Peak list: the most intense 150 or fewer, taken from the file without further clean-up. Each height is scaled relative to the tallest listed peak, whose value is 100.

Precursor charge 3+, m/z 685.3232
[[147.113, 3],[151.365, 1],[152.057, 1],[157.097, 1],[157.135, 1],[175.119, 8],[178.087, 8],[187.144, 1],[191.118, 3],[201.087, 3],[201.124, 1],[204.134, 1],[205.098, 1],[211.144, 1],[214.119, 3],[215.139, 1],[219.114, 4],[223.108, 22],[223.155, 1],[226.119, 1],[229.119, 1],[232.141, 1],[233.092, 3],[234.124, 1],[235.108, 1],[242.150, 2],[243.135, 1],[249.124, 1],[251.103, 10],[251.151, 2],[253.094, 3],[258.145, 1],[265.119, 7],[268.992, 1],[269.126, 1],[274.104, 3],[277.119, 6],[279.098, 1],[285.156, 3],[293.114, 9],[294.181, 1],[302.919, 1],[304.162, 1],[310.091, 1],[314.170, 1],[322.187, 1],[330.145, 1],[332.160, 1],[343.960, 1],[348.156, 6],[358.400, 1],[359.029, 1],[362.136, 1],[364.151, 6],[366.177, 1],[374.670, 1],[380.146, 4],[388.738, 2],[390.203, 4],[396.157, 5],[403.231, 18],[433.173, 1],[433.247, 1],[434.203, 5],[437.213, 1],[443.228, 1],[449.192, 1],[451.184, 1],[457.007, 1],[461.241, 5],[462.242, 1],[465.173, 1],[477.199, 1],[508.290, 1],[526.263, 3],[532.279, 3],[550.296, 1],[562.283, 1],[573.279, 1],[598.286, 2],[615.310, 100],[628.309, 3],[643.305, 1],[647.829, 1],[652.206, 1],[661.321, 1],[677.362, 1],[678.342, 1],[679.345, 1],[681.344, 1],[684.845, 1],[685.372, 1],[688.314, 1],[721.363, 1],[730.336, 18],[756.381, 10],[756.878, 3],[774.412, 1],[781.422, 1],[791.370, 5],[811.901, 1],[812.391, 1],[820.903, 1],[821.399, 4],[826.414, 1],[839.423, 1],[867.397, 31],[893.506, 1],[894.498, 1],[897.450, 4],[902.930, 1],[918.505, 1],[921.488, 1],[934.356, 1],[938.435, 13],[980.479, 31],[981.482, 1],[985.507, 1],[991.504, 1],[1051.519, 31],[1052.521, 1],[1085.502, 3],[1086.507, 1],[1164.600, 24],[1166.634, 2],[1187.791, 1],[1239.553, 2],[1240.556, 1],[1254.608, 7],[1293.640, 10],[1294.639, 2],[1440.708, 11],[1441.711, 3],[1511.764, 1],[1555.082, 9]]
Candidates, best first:
#1 YSYEAFELALHDPDVER	99%
Mods: none
Error: +2.4 ppm
Share of listed intensity explained: 76%
Backbone bonds with an ion: 14 of 16
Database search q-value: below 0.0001
Order not shown by the fragments: Y1-S2, P13-D14
Peak identities: 175.119 (y1) | 304.162 (y2) | 403.231 (y3) | 615.310 (y5) | 730.336 (y6) | 867.397 (y7) | 434.203 (y7^2+) | 980.479 (y8) | 1051.519 (y9) | 526.263 (y9^2+) | 1164.600 (y10) | 1293.640 (y11) | 1440.708 (y12) | 1511.764 (y13) | 756.381 (y13^2+) | 820.903 (y14^2+) | 251.103 (b2) | 598.286 (y5-17) | 811.901 (y14-18^2+) | 812.391 (y14-17^2+) | 233.092 (b2-18) | 396.157 (b3-18) | 223.108 (a2) | 191.118 (int AF-28) | 201.087 (int EA) | 201.124 (int VE-28) | 215.139 (int EL-28) | 219.114 (int AF) | 223.155 (int LH-28) | 229.119 (int VE) | 243.135 (int EL) | 249.124 (int FE-28) | 251.151 (int LH) | 253.094 (int HD) | 265.119 (int YE-28) | 277.119 (int FE) | 293.114 (int YE) | 314.170 (int ELA) | 322.187 (int ALH) | 330.145 (int EAF-18) | 348.156 (int EAF) | 362.136 (int SYE-18) | 364.151 (int YEA) | 366.177 (int LHD) | 380.146 (int SYE) | 390.203 (int FEL) | 437.213 (int ALHD) | 451.184 (int SYEA) | 461.241 (int AFEL) | 465.173 (int HDPD) | 477.199 (int EAFE) | 462.242 (int AFEL isotope) | 756.878 (y13^2+ isotope) | 981.482 (y8 isotope) | 1052.521 (y9 isotope) | 1294.639 (y11 isotope) | 1441.711 (y12 isotope)

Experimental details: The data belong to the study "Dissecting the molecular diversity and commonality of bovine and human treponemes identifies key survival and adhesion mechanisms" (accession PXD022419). Experimental condition: organism: Treponema phagedenis; material: cell pellet. Protein cleavage by trypsin. Spectrometer: Q Exactive.